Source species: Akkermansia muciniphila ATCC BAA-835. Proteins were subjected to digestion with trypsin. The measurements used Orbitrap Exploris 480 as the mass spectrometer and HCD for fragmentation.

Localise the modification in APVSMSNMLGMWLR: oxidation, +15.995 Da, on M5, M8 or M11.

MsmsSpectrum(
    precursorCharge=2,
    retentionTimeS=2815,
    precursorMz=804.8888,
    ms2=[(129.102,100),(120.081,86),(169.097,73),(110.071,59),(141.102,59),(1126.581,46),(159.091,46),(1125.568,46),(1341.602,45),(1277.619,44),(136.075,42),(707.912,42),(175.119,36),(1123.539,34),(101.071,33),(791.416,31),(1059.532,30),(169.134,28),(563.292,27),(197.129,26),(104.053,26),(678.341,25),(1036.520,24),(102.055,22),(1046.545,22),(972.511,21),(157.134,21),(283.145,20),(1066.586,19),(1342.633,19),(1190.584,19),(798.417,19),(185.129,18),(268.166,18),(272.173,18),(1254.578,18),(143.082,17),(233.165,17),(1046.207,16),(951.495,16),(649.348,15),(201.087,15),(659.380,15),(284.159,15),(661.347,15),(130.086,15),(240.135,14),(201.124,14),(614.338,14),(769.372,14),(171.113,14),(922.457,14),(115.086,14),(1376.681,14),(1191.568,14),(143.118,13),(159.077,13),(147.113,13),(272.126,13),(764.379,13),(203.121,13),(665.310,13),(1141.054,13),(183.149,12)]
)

The assignment to M11 agrees with y5+ at 678.341 and y6+ at 791.416, while the assignment to M8 does not. Supporting ion data: y5+ at 678.341, y6+ at 791.416 and y9+ at 1123.539. Fit: M11, not M5. The site is M11, that is, APVSMSNMLGM[Oxidation]WLR.

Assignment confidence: very high
Peak annotations: {"b2+": 169.097, "a2+": 141.102, "Imm-W": 159.091, "y11+": 1341.602, "y11-CH4SO+": 1277.619, "y1+": 175.119, "y9+": 1123.539, "y6+": 791.416, "Imm-M": 104.053, "y5+": 678.341, "y8+": 1036.520, "y8-CH4SO+": 972.511, "y10-CH4SO+": 1190.584, "b3+": 268.166, "y10+": 1254.578, "int. PVS": 284.159, "y5-CH4SO+": 614.338, "y13++": 769.372, "y7+": 922.457, "y12-CH4SO+": 1376.681}